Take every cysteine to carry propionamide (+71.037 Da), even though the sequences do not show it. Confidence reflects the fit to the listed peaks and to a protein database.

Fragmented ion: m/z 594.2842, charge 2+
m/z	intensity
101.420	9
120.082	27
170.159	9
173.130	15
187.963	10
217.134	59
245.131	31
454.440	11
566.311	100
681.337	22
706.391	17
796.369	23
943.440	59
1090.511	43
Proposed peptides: {"PFFDDPFFR": "99%"}
Molecular formula: C60H74N12O14
Precursor mass error: +7.7 ppm
Share of listed intensity explained: 84%
Observed mass: 1186.554 Da
Termini: one end was not made by the enzyme
What each peak is:
120.082	Imm-F
217.134	a(2)
245.131	b(2)
566.311	y(4)
681.337	y(5)
796.369	y(6)
943.440	y(7)
1090.511	y(8)

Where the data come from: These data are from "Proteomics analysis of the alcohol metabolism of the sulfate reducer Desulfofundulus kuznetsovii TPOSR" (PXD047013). Species: Desulfofundulus sp. TPOSR. Conditions of this sample: strain: TPOSR (DSM 110707); genome: GCF_011393055.1; material: cells; treatment: lactate (20 mM) as electron donor; time: mid-exponential phase. For digestion, trypsin was used. The instrument was Orbitrap Exploris 480, and the fragmentation method was HCD.